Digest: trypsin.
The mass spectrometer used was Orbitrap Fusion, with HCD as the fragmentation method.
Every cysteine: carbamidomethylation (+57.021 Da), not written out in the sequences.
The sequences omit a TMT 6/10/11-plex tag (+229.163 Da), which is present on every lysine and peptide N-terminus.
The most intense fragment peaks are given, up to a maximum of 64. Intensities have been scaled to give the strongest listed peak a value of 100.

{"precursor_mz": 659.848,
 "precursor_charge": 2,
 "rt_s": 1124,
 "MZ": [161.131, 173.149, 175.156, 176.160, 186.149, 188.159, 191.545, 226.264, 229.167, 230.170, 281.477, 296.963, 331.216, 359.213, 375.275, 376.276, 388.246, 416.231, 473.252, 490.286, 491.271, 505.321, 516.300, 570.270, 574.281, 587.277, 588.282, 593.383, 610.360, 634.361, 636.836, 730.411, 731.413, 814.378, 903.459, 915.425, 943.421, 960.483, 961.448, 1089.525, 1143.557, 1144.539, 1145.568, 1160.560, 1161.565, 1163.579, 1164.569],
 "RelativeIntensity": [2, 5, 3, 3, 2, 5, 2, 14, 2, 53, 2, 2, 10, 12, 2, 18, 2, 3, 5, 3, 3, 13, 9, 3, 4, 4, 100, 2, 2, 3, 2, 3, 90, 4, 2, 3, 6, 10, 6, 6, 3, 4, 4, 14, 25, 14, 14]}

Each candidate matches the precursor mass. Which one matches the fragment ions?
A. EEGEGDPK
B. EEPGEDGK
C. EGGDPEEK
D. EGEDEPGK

Answer: C

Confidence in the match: 99%
Fragment assignments: 376.28 [y1]; 505.32 [y2]; 634.36 [y3]; 731.41 [y4]; 903.46 [y6]; 960.48 [y7]; 359.21 [b1]; 416.23 [b2]; 473.25 [b3]; 588.28 [b4]; 814.38 [b6]; 943.42 [b7]; 570.27 [b4-H2O]; 331.22 [a1]; 915.43 [a7]; 230.17 [whole tag]